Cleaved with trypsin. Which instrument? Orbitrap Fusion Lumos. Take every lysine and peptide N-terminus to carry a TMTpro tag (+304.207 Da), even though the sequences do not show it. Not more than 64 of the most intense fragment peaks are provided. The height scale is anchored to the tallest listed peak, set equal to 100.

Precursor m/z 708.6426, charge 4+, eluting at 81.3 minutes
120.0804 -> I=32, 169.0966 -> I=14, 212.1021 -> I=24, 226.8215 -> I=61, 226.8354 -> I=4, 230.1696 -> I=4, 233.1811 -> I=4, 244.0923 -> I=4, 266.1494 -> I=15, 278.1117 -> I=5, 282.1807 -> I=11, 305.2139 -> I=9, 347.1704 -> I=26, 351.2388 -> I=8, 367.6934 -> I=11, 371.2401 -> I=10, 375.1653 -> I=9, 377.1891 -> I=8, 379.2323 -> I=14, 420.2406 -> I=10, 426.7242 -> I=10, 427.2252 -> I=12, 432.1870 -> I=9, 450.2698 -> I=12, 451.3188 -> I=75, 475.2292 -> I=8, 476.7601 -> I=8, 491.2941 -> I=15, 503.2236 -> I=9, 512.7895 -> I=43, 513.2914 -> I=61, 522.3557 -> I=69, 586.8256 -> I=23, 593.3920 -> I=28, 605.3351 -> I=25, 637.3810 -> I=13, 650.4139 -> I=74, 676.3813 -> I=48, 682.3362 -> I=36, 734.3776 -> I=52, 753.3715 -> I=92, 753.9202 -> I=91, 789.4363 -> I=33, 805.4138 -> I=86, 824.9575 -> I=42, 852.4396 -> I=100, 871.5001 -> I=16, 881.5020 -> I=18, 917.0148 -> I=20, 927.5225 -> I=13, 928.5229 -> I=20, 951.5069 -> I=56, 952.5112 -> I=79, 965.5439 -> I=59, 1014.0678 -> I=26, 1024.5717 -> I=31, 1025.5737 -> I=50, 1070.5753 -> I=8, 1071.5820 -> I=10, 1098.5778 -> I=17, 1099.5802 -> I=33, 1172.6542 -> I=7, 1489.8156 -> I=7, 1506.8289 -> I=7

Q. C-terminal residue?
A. R, that is, arginine.

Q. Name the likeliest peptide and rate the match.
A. WNEAPPALAAPALNLNEEVRPVR (0.99)

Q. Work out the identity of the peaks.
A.
371.2401: y3
1506.8289: y13
753.9202: y13(2+)
789.4363: y14(2+)
824.9575: y15(2+)
881.5020: y16(2+)
917.0148: y17(2+)
965.5439: y18(2+)
1014.0678: y19(2+)
676.3813: y19(3+)
491.2941: b1
605.3351: b2
734.3776: b3
805.4138: b4
1489.8156: y13-17
266.1494: int. APP
282.1807: int. PAL
379.2323: int. PPAL
450.2698: int. PPALA
305.2139: cleaved tag
Another precursor seems to contribute: DFDAVVFPGGYGAAK (3+), giving y1 451.3188, y2 522.3557, y3 593.3920, y4 650.4139, b3 682.3362, b4 753.3715, b5 852.4396, y7 927.5225, b6 951.5069, y8 1024.5717, b7 1098.5778